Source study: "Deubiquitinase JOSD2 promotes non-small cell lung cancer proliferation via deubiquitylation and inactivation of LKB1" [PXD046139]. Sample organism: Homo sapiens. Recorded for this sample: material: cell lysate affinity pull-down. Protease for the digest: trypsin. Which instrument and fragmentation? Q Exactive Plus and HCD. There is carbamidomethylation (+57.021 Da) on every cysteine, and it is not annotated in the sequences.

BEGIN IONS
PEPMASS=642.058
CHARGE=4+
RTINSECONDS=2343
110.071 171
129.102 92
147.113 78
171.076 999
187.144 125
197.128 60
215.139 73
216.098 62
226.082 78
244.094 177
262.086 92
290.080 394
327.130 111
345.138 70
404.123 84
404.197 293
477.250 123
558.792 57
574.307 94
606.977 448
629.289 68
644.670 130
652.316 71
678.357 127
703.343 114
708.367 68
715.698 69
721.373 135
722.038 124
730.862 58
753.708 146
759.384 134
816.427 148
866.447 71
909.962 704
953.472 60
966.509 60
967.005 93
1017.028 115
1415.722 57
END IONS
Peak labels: 147.113 y1 +K; 404.197 y3 +PC; 574.307 y5 +GL; 703.343 y6 +E; 816.427 y7 +L; 477.250 y8²⁺ +H; 909.962 y16²⁺; 606.977 y16³⁺; 966.509 y17²⁺ +L; 644.670 y17³⁺; 1017.028 y18²⁺ +T; 678.357 y18³⁺; 721.373 y19³⁺ +E; 759.384 y20³⁺ +N; 290.080 b2 +(carb)-DM; 404.123 b3 +N; 753.708 b20³⁺; 129.102 y1-H2O; 262.086 a2; 187.144 int. TL-CO; 197.128 int. TL-H2O; 215.139 int. TL; 216.098 int. NE-CO; 226.082 int. NE-H2O; 244.094 int. NE; 327.130 int. NET-H2O; 345.138 int. NET; 110.071 imm(H); 967.005 y17²⁺ isotope
Match: (carb)-DMNETLPGERPDTIHLEGLPCK (80%)